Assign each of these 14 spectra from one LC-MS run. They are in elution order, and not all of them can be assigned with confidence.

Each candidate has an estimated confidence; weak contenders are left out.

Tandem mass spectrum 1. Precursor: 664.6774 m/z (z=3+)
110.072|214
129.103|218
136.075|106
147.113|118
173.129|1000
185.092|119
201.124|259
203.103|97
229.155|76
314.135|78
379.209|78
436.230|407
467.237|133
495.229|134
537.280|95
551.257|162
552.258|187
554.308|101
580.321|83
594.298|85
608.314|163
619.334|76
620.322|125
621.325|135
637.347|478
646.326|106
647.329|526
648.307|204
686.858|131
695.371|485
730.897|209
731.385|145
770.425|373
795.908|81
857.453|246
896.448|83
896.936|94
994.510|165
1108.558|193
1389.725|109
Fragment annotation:
  110.072 imm H
  173.129 a2
  185.092 int. SP
  201.124 b2
  203.103 int. TT
  314.135 int. SPE
  436.230 int. AINH
  620.322 int. PAINHS
  686.858 y13-NH3++
  695.371 y13++
  730.897 y14++
  770.425 y7
  857.453 y8
  896.448 y17++
  994.510 y9
  1108.558 y10
  1389.725 y13
First choice: SITTEAPAINHSPELANAR (confidence 90%)
Mods: none
Precursor mass error: +1.6 ppm
Neutral mass: 1991.010 Da

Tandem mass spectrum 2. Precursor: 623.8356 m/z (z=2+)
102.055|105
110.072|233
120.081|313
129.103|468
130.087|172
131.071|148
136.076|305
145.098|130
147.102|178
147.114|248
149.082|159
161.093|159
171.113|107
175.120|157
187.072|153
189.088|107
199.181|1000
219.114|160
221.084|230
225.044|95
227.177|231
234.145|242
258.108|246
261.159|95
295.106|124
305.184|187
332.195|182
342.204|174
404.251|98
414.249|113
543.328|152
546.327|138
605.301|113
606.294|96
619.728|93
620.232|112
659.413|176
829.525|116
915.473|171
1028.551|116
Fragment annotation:
  129.103 y1-H2O
  130.087 y1-NH3
  147.114 y1
  161.093 a2
  189.088 b2
  261.159 y3
  332.195 y4
  546.327 y6
  659.413 y7
  829.525 y9
  915.473 b9
First choice: TSDNGLITIAGGK (confidence 99%)
Mods: none
Precursor mass error: +0.1 ppm
Neutral mass: 1245.657 Da

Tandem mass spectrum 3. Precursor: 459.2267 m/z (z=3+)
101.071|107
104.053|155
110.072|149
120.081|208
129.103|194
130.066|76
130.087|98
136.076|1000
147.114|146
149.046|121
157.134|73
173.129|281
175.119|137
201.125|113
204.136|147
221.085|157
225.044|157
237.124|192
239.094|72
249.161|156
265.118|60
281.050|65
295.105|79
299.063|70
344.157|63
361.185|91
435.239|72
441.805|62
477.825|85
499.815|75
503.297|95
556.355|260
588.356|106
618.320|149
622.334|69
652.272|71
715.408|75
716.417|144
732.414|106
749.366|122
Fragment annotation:
  104.053 imm M
  110.072 imm H
  129.103 y1-H2O
  130.087 y1-NH3
  136.076 imm Y
  147.114 y1
  204.136 y2
  249.161 a2
  435.239 y8++
  732.414 y7
First choice: YLDN[+0.9840]HGLNIMGK (confidence 50%)
Neutral mass: 1374.658 Da

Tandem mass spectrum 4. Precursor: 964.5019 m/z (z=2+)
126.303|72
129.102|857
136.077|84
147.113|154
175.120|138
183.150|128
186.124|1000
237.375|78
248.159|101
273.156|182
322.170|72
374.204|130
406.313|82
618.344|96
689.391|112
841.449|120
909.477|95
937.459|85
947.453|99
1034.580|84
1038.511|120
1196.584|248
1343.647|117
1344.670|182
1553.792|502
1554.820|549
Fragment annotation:
  129.102 y1-H2O
  136.077 imm Y
  147.113 y1
  248.159 y2
  273.156 int. SGK
  374.204 b4
  618.344 y5
  689.391 y6
  841.449 y15++
  909.477 y8
  1038.511 y9
  1196.584 y11
  1343.647 y12
  1553.792 y14
First choice: TSGKPIFSAEGYAIQETK via the M+1 peak (confidence 99%)
Mods: none
Neutral mass: 1926.989 Da (M+1 peak)

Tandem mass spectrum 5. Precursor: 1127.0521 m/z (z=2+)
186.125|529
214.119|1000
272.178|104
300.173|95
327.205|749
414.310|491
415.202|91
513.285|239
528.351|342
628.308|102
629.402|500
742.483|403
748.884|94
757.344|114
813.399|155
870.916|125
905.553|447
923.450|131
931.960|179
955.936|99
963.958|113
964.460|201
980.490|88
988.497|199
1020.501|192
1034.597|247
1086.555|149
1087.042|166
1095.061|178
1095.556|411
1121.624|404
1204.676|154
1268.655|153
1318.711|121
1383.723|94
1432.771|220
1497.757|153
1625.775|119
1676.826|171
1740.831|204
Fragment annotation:
  186.125 a2
  214.119 b2
  272.178 int. LW-CO
  300.173 int. LW
  327.205 b3
  414.310 y3
  415.202 int. LWD
  513.285 b4
  528.351 y4
  628.308 b5
  629.402 y5
  742.483 y6
  748.884 y12++
  757.344 b6
  813.399 y13++
  870.916 y14++
  905.553 y7
  931.960 y15-CH4SO++
  963.958 y15++
  964.460 y15++ iso1
  988.497 y16-CH4SO++
  1020.501 y16++
  1034.597 y8
  1095.061 precursor-CH4SO++
  1095.556 precursor-CH4SO++ iso1
  1121.624 y9
  1268.655 y10
  1318.711 y11-CH4SO
  1625.775 y13
  1676.826 y14-CH4SO
  1740.831 y14
First choice: NVLWDENNM[+15.9949]SEYLTNPK[+42.0470]K (confidence 85%)
Mods: oxidation on M9 and trimethylation on K17
Precursor mass error: +5.0 ppm
Neutral mass: 2252.090 Da

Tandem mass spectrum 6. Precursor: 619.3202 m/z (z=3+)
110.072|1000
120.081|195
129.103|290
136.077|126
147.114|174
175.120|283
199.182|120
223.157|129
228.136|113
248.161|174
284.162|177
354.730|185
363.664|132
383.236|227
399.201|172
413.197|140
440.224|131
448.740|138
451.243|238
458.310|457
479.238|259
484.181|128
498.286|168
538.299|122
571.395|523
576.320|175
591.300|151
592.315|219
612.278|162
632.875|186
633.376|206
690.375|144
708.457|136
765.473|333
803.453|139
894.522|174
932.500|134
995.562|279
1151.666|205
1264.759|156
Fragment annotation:
  129.103 y1-H2O
  147.114 y1
  248.161 y2
  363.664 b6++
  413.197 b7++
  484.181 b4
  591.300 y5
  612.278 b5
  690.375 y6
  803.453 y7
  932.500 y8
First choice: RN[-17.0265]DDKNVVEIVVEDTK (confidence 70%)
Neutral mass: 1854.939 Da

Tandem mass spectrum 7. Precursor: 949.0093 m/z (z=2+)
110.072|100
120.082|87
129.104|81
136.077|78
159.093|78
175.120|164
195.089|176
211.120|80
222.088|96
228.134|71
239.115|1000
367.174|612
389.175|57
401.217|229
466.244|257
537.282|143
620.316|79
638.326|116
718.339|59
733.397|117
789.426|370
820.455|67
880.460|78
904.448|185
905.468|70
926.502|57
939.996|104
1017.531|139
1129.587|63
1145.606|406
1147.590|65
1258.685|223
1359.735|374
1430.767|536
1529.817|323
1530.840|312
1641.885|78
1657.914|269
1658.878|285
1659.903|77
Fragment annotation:
  110.072 imm H
  120.082 imm F
  175.120 y1
  211.120 a2
  228.134 int. QV
  239.115 b2
  367.174 b3
  401.217 y3
  466.244 b4
  537.282 b5
  620.316 b6-H2O
  638.326 b6
  733.397 b7-H2O
  789.426 y6
  820.455 y14-H2O++
  904.448 y7
  939.996 precursor-NH3++
  1017.531 y8
  1145.606 y9
  1258.685 y10
  1359.735 y11
  1430.767 y12
  1529.817 y13
  1657.914 y14
First choice: THQVATIQLDFQLPER via the M+1 peak (confidence 99%)
Mods: none
Neutral mass: 1896.004 Da (M+1 peak)

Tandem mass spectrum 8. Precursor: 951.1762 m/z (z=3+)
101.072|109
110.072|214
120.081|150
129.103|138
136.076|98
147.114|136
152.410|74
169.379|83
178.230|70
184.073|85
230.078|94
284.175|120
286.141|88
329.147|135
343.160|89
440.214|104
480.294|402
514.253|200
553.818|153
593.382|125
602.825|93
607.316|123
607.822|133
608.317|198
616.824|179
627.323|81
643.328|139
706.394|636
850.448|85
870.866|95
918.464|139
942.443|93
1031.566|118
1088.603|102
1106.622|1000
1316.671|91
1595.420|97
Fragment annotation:
  110.072 imm H
  129.103 y1-H2O
  147.114 y1
  230.078 int. ND
  284.175 y2
  286.141 int. PST
  329.147 int. VND
  480.294 y4
  514.253 int. PSTLD
  553.818 y10++
  593.382 y5
  607.316 b5
  607.822 b11-H2O++
  608.317 b11-NH3++
  616.824 b11++
  643.328 b12-H2O++
  706.394 b6
  918.464 b8
  1031.566 b9
  1088.603 y10-H2O
  1106.622 y10
First choice: LLHENVPDLNSAVNDIPSTLDIPVHK via the M+1 peak (confidence 85%)
Mods: none
Neutral mass: 2850.507 Da (M+1 peak)

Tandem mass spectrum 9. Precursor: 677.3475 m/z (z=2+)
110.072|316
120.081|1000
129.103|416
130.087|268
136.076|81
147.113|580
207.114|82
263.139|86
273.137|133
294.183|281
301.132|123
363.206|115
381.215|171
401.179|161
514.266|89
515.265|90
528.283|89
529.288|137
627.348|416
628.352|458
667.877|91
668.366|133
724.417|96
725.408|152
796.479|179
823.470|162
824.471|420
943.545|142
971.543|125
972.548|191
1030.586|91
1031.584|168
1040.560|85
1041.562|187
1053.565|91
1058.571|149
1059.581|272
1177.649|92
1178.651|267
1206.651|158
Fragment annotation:
  110.072 imm H
  120.081 imm F
  129.103 y1-H2O
  130.087 y1-NH3
  136.076 imm Y
  147.113 y1
  273.137 a2
  301.132 b2
  1053.565 y9
First choice: HYAFELFEGLK (confidence 30%)
Neutral mass: 1352.680 Da

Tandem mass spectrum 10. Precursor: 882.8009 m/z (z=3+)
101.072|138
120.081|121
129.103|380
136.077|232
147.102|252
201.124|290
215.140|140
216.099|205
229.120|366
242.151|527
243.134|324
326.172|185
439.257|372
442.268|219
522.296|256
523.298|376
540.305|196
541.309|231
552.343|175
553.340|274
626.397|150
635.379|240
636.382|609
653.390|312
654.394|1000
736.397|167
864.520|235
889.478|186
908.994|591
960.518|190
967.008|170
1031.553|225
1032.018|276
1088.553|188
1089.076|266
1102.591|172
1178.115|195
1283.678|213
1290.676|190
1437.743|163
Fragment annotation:
  101.072 imm Q
  120.081 imm F
  129.103 y1-H2O
  201.124 a2
  229.120 b2
  908.994 y15++
  1032.018 y17++
  1088.553 y18++
First choice: EVIQIMDPEQEIALKEFDKLEK via the M+1 peak (confidence 60%)
Neutral mass: 2645.381 Da (M+1 peak)

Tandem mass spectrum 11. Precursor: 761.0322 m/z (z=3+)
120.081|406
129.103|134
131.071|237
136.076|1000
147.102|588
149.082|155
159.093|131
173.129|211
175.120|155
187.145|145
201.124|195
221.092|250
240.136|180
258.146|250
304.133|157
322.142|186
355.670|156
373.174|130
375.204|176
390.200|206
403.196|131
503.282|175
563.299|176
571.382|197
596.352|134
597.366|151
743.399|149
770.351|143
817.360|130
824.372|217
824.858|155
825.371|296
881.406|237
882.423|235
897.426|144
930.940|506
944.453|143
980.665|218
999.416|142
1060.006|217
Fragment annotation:
  120.081 imm F
  129.103 y1-H2O
  136.076 imm Y
  221.092 b2
  240.136 int. GTV-H2O
  258.146 int. GTV
  304.133 b3-H2O
  322.142 b3
  375.204 int. NIF
  403.196 b4-H2O
  824.858 y14++
  881.406 y15++
  930.940 y16++
First choice: YGTVVIADEVYQENIFPGTK + a calcium ion in place of two protons (+37.947 Da) (site open) (confidence 30%)
Neutral mass: 2280.075 Da

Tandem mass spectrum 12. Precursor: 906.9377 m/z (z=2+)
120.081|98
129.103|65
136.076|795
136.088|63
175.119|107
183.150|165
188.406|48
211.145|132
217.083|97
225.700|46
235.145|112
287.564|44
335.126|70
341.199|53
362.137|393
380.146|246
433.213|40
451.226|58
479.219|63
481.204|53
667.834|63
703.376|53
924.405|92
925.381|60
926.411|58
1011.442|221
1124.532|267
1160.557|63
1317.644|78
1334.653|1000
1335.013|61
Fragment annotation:
  120.081 imm F
  136.076 imm Y
  175.119 y1
  183.150 int. PI-CO
  211.145 int. PI
  217.083 b2
  362.137 b3-H2O
  380.146 b3
  479.219 b4
  667.834 y12++
  924.405 y8
  1011.442 y9
  1124.532 y10
  1317.644 y12-NH3
  1334.653 y12
First choice: N[+0.9840]TYVPILSGANMNFDR (confidence 90%)
Mods: deamidation on N1
Precursor mass error: +5.3 ppm
Neutral mass: 1811.861 Da

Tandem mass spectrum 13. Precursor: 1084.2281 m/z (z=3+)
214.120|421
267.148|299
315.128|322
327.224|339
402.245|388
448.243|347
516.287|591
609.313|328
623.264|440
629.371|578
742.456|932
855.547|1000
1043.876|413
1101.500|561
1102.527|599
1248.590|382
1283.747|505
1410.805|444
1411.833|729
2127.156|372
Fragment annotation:
  214.120 int. NV
  315.128 int. QDA
  402.245 y3
  516.287 y4
  629.371 y5
  742.456 y6
  1101.500 b10
  1410.805 y12
First choice: GIVFM[+15.9949]N[+0.9840]GHVEPDTNVNVQDAQLLLLNVQR (confidence 90%)
Mods: oxidation on M5 and deamidation on N6
Precursor mass error: +5.3 ppm
Neutral mass: 3249.662 Da

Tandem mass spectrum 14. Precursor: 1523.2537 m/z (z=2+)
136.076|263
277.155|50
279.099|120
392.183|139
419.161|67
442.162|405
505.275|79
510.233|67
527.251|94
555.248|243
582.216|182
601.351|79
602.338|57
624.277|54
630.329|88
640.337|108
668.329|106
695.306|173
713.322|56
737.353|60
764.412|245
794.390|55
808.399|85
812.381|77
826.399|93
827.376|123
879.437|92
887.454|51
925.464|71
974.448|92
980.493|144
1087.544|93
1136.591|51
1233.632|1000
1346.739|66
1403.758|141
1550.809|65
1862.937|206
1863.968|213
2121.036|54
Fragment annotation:
  136.076 imm Y
  277.155 int. YL
  279.099 b2
  392.183 int. DYL
  442.162 b3
  527.251 a4
  555.248 b4
  601.351 y5
  640.337 a5
  668.329 b5
  737.353 b6-H2O
  764.412 y6
  808.399 b7-H2O
  826.399 b7
  879.437 y7
  925.464 b8
  980.493 y8
  1136.591 y10
  1233.632 y11
  1403.758 y13
  1550.809 y14
  2121.036 y20
First choice: YDYLISAVGAEPN[+0.9840]TFGIPGVTDYGHFLK (confidence 60%) or YDYLISAVGAEPNTFGIPGVTDYGHFLK via the M+1 peak (confidence 30%)
Neutral mass: 3044.493 Da

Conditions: Organism(s): Saccharomyces cerevisiae. Experimental condition: material: mitochondria; genotype: wild type; method: Orbitrap Exploris 480, DDA positive mode. Digestion enzyme: trypsin. Precursor fragmentation: HCD.